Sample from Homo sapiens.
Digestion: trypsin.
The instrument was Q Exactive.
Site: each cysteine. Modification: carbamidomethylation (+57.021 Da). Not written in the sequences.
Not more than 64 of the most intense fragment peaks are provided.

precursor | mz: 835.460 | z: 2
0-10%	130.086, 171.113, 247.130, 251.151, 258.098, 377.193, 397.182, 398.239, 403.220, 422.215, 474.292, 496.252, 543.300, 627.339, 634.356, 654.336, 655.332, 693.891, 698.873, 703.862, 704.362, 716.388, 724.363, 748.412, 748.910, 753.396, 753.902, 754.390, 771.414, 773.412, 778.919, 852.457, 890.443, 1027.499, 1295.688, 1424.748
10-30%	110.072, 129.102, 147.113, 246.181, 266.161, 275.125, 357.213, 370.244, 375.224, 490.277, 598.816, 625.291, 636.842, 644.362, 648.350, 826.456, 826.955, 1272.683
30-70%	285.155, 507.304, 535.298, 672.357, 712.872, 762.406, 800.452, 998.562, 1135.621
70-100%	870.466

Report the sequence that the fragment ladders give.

Precursor record: m/z 835.460 | charge 2+ | neutral mass 1668.905 Da.

Take water plus a proton (19.018) as the start and read the y series from the C-terminus:
y1 147.113: +128.095 = K
y2 246.181: +99.068 = V
y3 375.224: +129.043 = E
y4 474.292: +99.068 = V
y(n) 716.388: +242.096 = a gap that could be N + Q
y(n) 773.412: +57.024 = G
y(n) 870.466: +97.054 = P
y(n) 998.562: +128.096 = K
y(n) 1135.621: +137.059 = H
y(n) 1272.683: +137.062 = H
MH+ - last y ion: 397.23 = residues left unassigned

Here is the b series, read from the N-terminus and starting from a proton (1.007):
b2 171.113: +170.106 = a gap that could be A + V, or G + L/I
b3 285.155: +114.042 = N
b4 398.239: +113.084 = L/I
b5 535.298: +137.059 = H
b6 672.357: +137.059 = H
b7 800.452: +128.095 = K
b(n) 1295.688: +495.236 = residues left unassigned
b(n) 1424.748: +129.060 = E
From the last b ion to the whole peptide (MH+ - H2O): 227.15 = a gap that could be A + R, or K + V

The steps fix <gap 170.106>NLHHKPG<gap 242.096>VEVK, where a mass stands for residues that they leave open. L = Leu or Ile.

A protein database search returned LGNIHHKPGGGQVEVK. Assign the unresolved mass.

170.106: LG, 170.106 by calculation
242.096: GGQ, 242.102 by calculation
Its calculated mass is 1668.906 Da, and the precursor gives 1668.905.

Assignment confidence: 99%
Fragment annotation: [(870.47, "y9"), (712.87, "b14++"), (800.45, "b7"), (672.36, "b6"), (535.30, "b5"), (762.41, "b15++"), (998.56, "y10"), (1135.62, "y11"), (507.30, "a5"), (285.16, "b3"), (110.07, "H immonium"), (246.18, "y2"), (644.36, "a6"), (266.16, "int HK"), (648.35, "b13++"), (826.96, "precursor-H2O++ iso1"), (636.84, "y12++"), (129.10, "y1-H2O"), (370.24, "a4"), (275.13, "int HH"), (147.11, "y1"), (357.21, "y3-H2O"), (826.46, "precursor-H2O++"), (375.22, "y3"), (1272.68, "y12"), (598.82, "b12++"), (704.36, "b14-NH3++"), (1424.75, "b14"), (753.90, "b15-H2O++ iso1"), (773.41, "y8"), (496.25, "int PGGGQV"), (403.22, "int HHK"), (397.18, "int PGGGQ"), (474.29, "y4"), (852.46, "y9-H2O"), (1295.69, "b13"), (753.40, "b15-H2O++"), (130.09, "y1-NH3"), (171.11, "b2"), (398.24, "b4"), (422.22, "int GNIH"), (778.92, "y15++"), (655.33, "b6-NH3"), (251.15, "int IH"), (703.86, "b14-H2O++"), (247.13, "int HH-CO"), (716.39, "y7")]